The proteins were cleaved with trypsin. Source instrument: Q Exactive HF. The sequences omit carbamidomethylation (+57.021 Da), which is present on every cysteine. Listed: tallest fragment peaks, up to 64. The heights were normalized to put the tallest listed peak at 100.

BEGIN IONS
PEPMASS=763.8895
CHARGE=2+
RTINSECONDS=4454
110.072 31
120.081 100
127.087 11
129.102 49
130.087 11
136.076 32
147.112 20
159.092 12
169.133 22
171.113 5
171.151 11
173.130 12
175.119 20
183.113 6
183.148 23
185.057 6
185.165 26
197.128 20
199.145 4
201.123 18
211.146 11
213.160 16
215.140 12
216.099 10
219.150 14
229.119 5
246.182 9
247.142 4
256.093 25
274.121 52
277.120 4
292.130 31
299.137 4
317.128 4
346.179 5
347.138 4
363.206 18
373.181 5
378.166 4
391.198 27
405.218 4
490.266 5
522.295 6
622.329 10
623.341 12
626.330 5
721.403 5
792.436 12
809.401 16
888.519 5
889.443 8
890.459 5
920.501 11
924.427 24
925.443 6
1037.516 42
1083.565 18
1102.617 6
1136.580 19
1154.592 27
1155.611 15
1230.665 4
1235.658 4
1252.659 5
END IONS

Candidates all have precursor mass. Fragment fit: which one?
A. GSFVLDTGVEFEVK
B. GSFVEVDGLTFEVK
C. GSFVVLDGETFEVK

Candidate C, GSFVVLDGETFEVK.

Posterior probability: 99%
Annotated peaks:
m/z 120.081: imm(F)
m/z 129.102: y1-H2O
m/z 130.087: y1-NH3
m/z 147.112: y1
m/z 246.182: y2
m/z 274.121: b3-H2O
m/z 292.130: b3
m/z 363.206: a4
m/z 373.181: b4-H2O
m/z 378.166: internal ETF
m/z 391.198: b4
m/z 490.266: b5
m/z 522.295: y4
m/z 623.341: y5
m/z 809.401: y7
m/z 924.427: y8
m/z 1037.516: y9
m/z 1136.580: y10
m/z 1235.658: y11